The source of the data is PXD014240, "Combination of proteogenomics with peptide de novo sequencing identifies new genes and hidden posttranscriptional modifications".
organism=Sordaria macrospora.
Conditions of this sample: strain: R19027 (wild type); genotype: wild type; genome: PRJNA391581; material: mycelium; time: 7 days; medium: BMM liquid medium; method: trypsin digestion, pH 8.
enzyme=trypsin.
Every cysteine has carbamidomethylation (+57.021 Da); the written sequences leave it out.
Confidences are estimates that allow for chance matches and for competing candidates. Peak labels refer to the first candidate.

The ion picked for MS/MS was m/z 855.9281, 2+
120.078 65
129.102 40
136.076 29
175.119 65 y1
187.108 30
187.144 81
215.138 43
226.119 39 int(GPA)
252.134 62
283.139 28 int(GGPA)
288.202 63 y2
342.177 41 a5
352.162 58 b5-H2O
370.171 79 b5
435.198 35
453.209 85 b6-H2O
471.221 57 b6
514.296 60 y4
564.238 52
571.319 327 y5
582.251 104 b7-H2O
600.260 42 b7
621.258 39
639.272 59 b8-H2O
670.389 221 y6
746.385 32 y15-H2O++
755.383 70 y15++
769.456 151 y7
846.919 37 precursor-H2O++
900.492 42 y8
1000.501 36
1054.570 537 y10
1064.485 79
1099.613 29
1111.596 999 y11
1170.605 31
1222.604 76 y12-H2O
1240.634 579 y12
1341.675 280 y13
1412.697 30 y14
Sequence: SGGPATEGPGMVVGPELR
Est. probability: 99%
Modified residues: none
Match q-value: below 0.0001
From protein: Protein transport protein SEC23 (SMACR_04008, A0A8S8ZPE0)
Location: 294-311
Taxon: Sordaria macrospora
Peptide ends: one end was not made by the enzyme